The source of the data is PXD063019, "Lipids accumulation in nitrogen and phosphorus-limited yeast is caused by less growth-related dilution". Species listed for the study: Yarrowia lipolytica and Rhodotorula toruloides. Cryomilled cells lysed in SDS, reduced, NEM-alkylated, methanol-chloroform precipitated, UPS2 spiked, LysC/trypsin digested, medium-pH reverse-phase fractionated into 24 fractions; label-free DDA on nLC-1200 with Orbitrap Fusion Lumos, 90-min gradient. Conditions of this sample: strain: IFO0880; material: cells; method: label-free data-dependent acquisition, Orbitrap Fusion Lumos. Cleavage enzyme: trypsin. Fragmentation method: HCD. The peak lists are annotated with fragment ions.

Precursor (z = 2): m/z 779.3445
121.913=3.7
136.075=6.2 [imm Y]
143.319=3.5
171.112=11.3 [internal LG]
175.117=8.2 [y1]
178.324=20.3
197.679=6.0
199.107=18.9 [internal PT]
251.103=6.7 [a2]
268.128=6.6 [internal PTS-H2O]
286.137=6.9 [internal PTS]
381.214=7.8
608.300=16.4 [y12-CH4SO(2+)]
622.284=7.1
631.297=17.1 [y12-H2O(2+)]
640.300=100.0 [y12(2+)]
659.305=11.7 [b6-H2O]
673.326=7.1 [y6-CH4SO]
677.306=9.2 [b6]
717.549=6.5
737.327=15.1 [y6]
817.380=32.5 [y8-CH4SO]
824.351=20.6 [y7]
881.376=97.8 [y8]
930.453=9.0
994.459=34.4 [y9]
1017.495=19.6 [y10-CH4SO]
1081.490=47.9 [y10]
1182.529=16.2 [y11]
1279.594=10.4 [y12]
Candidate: YDPTSLGSSNVM(+15.99)DR
Conf.: 0.99
Other possibilities: none in contention
Modifications: oxidation on M12; Elemental formula: C63H100N18O26S; Monoisotopic mass: 1556.6777 Da; Precursor error: -2.1 ppm; Cleavages seen: 8 of 13; Stretches of unproven order: Y1-D2, S9-D13